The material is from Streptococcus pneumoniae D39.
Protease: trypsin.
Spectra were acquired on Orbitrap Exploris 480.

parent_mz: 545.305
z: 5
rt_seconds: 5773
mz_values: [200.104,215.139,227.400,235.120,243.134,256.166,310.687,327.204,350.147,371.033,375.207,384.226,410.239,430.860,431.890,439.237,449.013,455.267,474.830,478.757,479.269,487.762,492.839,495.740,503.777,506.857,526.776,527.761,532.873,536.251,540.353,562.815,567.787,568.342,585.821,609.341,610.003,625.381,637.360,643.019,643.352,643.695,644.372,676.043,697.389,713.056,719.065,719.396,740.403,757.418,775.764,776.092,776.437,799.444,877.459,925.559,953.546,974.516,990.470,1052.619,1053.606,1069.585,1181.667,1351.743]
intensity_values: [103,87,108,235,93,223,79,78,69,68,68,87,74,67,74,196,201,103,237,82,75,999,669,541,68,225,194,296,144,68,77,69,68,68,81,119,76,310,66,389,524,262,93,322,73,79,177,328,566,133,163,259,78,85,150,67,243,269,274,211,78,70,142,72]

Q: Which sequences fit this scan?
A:
  ALAAAGLEVTAIRDVTPVPHN[+0.9840]GARPPK (98%)

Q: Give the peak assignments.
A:
m/z 625.381: y6
m/z 740.403: y7
m/z 877.459: y8
m/z 439.237: y8^2
m/z 974.516: y9
m/z 487.762: y9^2
m/z 585.821: y11^2
m/z 609.341: y17^3
m/z 643.019: y18^3
m/z 676.043: y19^3
m/z 775.764: y22^3
m/z 799.444: y23^3
m/z 256.166: b3
m/z 327.204: b4
m/z 455.267: b6
m/z 568.342: b7
m/z 697.389: b8
m/z 719.065: b22^3
m/z 1069.585: b22-17^2
m/z 540.353: a7
m/z 200.104: AAG internal
m/z 350.147: PHN[+0.9840] internal
m/z 643.352: y18^3 isotope
m/z 719.396: b22^3 isotope
m/z 776.092: y22^3 isotope

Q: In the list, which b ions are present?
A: b3, b4, b6, b7, b8 and b22.

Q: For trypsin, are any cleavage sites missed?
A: Yes: after R13 (1 in all).

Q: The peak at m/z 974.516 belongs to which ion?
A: It is y9 at m/z 974.516: the last 9 residues (PHNGARPPK), charge 1+.